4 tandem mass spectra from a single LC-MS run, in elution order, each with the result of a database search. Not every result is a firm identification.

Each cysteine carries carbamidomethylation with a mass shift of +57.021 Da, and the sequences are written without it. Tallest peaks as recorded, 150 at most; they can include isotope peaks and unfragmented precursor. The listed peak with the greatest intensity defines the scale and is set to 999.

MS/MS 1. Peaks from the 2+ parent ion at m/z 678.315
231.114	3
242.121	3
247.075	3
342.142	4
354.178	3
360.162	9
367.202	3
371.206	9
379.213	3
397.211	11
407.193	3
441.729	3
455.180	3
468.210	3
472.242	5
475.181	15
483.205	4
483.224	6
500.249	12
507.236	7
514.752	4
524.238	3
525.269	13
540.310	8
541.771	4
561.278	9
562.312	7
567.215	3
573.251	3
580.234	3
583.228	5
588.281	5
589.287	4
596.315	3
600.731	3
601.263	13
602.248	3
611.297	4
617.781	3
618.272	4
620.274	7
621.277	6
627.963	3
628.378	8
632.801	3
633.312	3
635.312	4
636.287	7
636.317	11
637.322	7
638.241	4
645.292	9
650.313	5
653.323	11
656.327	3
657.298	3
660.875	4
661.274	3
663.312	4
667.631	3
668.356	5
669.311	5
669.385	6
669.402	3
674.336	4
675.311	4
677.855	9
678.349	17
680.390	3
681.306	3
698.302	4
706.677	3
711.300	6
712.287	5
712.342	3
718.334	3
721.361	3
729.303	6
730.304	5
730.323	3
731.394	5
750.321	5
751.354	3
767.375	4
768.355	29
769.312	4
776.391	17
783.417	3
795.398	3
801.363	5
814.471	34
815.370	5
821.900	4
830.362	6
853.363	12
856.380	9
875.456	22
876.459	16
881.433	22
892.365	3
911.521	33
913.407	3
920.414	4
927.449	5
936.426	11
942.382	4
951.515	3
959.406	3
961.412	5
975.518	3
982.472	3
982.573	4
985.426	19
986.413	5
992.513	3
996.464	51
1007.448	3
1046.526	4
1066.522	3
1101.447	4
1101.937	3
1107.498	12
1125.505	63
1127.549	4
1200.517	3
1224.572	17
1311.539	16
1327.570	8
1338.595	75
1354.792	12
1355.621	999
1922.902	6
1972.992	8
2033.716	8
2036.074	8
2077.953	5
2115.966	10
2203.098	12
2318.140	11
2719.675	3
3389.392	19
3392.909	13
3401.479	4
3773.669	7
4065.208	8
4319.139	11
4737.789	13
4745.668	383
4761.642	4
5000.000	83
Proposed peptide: RVDEYLCMNR (prob. 90%)
Identified fragments:
p	1355.62
y7	985.43
b6	776.39
b4	500.25
b7	936.43
y6	856.38
b3	371.21
b5-H2O	645.29
b4-NH3	483.22
p-H2O++	669.31
b5	663.31
a5	635.31
y4	580.23
b3-NH3	354.18

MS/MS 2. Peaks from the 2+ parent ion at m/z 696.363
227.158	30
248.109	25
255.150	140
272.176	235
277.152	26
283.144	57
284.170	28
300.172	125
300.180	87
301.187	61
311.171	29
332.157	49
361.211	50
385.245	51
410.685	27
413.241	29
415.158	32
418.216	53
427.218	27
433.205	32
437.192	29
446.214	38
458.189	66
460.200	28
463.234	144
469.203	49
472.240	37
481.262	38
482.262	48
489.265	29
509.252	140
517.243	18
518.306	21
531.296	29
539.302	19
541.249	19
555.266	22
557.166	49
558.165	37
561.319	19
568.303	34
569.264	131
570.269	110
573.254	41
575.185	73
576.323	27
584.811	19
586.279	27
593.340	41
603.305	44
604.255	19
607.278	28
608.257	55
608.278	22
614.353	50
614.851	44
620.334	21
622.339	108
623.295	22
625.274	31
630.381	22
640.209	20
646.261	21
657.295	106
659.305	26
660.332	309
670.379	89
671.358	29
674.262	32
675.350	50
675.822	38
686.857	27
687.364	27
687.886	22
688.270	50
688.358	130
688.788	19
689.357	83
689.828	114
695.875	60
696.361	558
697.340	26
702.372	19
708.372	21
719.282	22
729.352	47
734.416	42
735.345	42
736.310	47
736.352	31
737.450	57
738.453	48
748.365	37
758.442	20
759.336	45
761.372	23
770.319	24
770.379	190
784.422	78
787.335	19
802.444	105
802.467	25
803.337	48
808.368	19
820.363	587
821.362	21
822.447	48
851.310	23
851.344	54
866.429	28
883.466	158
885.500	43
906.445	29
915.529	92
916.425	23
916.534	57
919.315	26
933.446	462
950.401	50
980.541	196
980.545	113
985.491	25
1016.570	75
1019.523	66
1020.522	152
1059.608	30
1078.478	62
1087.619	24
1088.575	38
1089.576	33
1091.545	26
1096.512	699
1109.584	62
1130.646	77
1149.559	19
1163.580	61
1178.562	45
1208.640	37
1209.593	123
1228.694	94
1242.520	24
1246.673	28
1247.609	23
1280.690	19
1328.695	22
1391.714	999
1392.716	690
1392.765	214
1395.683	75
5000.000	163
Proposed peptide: [Gln->pyro-Glu]-QFIHLLSHEER (prob. 90%)
Identified fragments:
p	1391.71
p M+1	1392.72
p++	696.36
y6	770.38
y7	883.47
y8	1020.52
b4	509.25
b5	622.34
y5	657.30
b7	822.45
y3	433.21
y7-NH3	866.43
y10	1280.69
Probably mixed in: YPASTIQILGAEK, 2+, precursor 695.89. Ions: y6 630.38, y7 758.44, y10 1059.61, y11 1130.65

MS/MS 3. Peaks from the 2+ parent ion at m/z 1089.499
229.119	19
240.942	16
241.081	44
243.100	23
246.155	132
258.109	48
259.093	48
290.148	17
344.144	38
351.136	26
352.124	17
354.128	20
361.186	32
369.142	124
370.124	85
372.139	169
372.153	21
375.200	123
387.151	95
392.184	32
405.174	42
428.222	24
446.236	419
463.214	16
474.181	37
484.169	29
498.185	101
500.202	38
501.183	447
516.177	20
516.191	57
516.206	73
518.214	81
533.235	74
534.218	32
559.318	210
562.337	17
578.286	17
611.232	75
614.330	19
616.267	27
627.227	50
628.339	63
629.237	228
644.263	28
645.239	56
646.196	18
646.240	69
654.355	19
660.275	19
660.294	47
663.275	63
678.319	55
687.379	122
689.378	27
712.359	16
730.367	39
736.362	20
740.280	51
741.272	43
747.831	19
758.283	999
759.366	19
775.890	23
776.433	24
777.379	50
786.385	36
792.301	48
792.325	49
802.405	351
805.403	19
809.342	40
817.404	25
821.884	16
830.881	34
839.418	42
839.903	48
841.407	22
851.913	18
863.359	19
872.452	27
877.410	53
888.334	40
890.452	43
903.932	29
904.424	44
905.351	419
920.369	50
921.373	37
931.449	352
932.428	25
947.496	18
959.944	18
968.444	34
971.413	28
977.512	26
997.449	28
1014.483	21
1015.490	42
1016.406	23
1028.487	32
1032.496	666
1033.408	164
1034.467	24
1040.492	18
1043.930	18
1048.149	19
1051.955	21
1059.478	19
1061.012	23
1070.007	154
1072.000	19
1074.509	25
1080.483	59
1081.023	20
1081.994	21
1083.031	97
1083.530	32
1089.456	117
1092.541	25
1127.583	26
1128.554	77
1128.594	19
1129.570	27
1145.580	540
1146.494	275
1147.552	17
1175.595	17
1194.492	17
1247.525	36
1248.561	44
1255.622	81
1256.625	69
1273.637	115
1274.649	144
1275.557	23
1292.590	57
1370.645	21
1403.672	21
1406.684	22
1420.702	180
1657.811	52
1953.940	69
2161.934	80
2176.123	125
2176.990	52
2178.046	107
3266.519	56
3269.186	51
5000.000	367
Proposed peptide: M[Oxidation]SSSTPKPVTLEGSCHCQR (prob. 80%) / other (prob. 20%)
Identified fragments:
b10	1032.50
b11	1145.58
b9	931.45
y9	1146.49
y8	1033.41
b12	1274.65
b11-NH3	1128.55
p-H2O++	1080.48
y13-H2O++	777.38
b3-CH4SO	258.11
b10-NH3	1015.49
y13++	786.39
y10	1247.53
b11-H2O	1127.58
b10-H2O	1014.48
b11-H2O M+1	1128.59
y3	463.21

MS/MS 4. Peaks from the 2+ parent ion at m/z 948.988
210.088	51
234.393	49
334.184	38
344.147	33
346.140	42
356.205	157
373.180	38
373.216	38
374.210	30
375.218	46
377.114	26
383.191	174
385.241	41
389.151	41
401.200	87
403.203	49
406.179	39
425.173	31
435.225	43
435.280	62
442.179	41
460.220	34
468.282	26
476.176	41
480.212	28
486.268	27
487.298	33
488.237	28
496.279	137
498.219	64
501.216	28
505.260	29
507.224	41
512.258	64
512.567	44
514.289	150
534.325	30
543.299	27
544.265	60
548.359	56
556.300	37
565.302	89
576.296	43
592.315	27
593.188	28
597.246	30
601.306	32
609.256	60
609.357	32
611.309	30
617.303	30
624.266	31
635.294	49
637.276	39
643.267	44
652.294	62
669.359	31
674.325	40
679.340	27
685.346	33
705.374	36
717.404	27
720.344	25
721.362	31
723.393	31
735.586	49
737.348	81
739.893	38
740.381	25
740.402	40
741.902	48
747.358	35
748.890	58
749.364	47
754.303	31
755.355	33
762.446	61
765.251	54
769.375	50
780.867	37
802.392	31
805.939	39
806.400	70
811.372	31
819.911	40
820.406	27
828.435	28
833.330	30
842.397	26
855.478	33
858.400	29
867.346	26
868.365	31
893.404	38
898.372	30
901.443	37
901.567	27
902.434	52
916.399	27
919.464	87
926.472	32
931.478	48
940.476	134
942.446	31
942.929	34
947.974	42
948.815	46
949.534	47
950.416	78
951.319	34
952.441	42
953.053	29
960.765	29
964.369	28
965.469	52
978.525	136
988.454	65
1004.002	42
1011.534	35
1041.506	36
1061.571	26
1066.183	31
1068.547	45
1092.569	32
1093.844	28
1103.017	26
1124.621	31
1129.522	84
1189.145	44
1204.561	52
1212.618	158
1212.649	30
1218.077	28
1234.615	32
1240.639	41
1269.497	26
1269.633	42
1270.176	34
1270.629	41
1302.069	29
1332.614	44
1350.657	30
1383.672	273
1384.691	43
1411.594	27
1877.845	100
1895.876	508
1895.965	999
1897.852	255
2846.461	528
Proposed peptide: ETGIINGSFSEDVLFLR (prob. 90%)
Identified fragments:
y12	1383.67
b4-H2O	383.19
y10	1212.62
b5	514.29
b5-H2O	496.28
y8	978.53
p-NH3++	940.48
b4	401.20
b9	919.46
b10-H2O	988.45
y6	762.45
y13++	748.89
y4	548.36
b9-NH3	902.43
b13-NH3	1332.61
y11	1269.63
internal-TGII	385.24
y11 M+1	1270.63
y13-H2O++	739.89
b9-H2O	901.44
b8-NH3	755.36
b7	685.35
b6-NH3	611.31
y13-NH3++	740.38

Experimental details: organism=Adineta vaga. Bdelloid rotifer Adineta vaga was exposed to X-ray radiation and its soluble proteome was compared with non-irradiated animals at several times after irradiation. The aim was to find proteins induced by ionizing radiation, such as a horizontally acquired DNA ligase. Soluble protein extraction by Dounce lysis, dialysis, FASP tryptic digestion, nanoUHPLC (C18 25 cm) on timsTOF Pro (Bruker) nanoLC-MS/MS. Sample conditions: material: whole animal soluble protein extract. The digestion used trypsin. MS instrument: timsTOF Pro.